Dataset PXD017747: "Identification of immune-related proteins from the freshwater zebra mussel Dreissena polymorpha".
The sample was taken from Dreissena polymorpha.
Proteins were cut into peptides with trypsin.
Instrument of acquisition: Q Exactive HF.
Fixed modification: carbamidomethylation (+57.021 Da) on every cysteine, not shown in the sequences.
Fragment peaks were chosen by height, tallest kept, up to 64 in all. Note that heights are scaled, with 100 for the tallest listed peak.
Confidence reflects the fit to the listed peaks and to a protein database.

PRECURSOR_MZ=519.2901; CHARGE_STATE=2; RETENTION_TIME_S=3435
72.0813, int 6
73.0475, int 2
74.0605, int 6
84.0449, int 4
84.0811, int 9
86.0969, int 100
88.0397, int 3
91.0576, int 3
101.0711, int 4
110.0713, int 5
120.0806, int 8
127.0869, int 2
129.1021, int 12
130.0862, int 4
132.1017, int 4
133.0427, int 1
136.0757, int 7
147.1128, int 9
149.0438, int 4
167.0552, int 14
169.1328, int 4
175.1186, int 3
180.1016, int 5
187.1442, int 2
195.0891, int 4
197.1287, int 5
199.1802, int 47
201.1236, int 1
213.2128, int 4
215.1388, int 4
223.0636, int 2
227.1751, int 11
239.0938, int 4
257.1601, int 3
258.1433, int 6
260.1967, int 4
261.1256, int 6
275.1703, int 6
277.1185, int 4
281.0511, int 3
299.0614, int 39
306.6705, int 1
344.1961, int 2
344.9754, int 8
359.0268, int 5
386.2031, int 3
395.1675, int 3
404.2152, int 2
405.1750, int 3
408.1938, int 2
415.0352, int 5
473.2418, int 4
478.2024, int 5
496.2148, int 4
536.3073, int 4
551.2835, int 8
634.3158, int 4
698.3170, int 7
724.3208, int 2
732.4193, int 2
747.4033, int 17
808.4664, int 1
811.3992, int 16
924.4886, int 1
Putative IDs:
#1 LILM[+15.9949]FEQK | 99%
Elemental formula: C48H80N10O13S; Mass error: +2.8 ppm; Explained intensity: 61%; Backbone bonds with an ion: 7 of 7; Organism: Dreissena polymorpha; Neutral mass: 1036.566 Da
Fragment annotation:
E-H2O immonium: 84.0449
K-NH3 immonium: 84.0811
L/I immonium: 86.0969
Q immonium: 101.0711
F immonium: 120.0806
y1-H2O: 129.1021
y1-NH3: 130.0862
y1: 147.1128
a2: 199.1802
b2: 227.1751
y2-H2O: 257.1601
y2-NH3: 258.1433
LM[+15.9949] internal: 261.1256
y2: 275.1703
FE internal: 277.1185
y3-H2O: 386.2031
y3: 404.2152
FEQ internal: 405.1750
LM[+15.9949]F internal: 408.1938
y4: 551.2835
y5-CH4SO: 634.3158
y5: 698.3170
y6-CH4SO: 747.4033
y6: 811.3992
y7: 924.4886